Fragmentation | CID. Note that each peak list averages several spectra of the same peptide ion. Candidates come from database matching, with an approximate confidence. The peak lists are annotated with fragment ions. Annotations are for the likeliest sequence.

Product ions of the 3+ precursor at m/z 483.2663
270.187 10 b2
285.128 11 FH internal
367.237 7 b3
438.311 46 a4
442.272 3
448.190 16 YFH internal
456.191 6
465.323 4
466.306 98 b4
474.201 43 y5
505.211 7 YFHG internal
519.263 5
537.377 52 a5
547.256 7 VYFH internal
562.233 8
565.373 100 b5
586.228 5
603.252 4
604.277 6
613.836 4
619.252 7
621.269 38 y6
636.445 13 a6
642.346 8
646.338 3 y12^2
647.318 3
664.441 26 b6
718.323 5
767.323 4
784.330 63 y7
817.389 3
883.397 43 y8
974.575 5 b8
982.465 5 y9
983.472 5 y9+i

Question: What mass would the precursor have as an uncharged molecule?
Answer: The calculation (m/z − 1.00728) × 3 returns 1446.777 Da.

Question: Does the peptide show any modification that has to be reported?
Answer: None.

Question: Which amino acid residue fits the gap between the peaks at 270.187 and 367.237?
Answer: A gap of 97.050 fits proline (P), residue mass 97.053.

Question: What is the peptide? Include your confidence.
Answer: RLPVVVYFHGGGF
Confidence in the match: almost certain